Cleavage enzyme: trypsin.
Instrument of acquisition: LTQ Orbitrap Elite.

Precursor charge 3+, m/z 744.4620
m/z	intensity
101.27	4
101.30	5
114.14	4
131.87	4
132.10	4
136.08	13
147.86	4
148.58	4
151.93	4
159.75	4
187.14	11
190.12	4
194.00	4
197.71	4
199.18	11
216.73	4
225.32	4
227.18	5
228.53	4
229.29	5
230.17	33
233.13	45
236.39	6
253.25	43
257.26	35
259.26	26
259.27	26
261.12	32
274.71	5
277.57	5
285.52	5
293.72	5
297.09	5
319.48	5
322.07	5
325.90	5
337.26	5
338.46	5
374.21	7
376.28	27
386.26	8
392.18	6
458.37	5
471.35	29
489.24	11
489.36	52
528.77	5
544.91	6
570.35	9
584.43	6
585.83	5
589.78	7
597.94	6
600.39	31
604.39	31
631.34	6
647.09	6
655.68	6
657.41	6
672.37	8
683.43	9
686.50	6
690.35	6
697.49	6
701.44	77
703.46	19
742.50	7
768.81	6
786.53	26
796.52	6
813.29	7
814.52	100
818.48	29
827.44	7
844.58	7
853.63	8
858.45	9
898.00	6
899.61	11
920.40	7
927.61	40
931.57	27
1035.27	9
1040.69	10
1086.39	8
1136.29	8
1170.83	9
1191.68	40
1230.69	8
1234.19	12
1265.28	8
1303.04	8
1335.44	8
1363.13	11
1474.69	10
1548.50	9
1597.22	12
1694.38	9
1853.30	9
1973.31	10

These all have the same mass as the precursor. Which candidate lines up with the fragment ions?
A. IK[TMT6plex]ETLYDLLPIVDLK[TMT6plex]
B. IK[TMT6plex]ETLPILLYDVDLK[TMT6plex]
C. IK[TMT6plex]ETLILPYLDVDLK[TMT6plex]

Best fit: C
Matched ions (b and y): 8 for A, 9 for B and 13 for C.

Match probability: 99%
Interpreted peaks:
mz,ion
376.28,y1
489.36,y2
604.39,y3
703.46,y4
818.48,y5
931.57,y6
1191.68,y8
471.35,b2
600.39,b3
701.44,b4
814.52,b5
927.61,b6
1040.69,b7
227.18,b2-H2O++
683.43,b4-H2O
796.52,b5-H2O
786.53,a5
899.61,a6
233.13,PY-CO internal
261.12,PY internal
374.21,LPY internal
392.18,YLD internal
489.24,PYLD internal
136.08,Imm-Y
230.17,whole tag